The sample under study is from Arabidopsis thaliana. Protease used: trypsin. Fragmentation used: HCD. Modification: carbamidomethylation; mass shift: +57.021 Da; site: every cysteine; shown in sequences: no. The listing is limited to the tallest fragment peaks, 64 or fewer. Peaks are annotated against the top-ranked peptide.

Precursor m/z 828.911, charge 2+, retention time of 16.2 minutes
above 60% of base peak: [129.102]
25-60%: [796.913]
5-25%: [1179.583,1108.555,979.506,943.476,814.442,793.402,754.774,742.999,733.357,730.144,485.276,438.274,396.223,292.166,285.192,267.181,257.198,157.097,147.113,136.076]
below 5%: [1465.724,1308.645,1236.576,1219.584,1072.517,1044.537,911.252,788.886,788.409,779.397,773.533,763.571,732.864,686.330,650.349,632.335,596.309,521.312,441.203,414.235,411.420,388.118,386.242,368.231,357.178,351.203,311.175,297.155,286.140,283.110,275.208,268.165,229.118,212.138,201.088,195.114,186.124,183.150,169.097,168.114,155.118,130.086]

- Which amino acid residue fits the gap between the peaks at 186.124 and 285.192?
  Measured gap 99.068 versus residue mass 99.068: a match to valine (V).

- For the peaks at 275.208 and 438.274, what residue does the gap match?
  Difference 163.066, in line with tyrosine (Y) (residue mass 163.063).

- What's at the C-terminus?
  Lysine, symbol K.

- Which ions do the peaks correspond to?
  129.10	y1-H2O
130.09	y1-NH3
136.08	immonium Y
147.11	y1
168.11	b2-H2O
169.10	b2-NH3
186.12	b2
257.20	a3
267.18	b3-H2O
268.17	b3-NH3
275.21	y2
285.19	b3
286.14	int(GVE)
357.18	int(GVEA)
386.24	a4
396.22	b4-H2O
414.24	b4
438.27	y3
485.28	b5
521.31	y4-CH4SO
596.31	b6-H2O
650.35	y5-CH4SO
779.40	y6-CH4SO
796.91	precursor-CH4SO(2+)
943.48	b9
979.51	y8-CH4SO
1072.52	b10
1108.56	y9-CH4SO

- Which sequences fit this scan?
  KGVEAESIEEM[Oxidation]YKK (confidence 99%)

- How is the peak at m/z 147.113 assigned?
  m/z 147.113: y1, the last residue (K), charge 1+.

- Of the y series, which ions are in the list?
  y1, y2 and y3.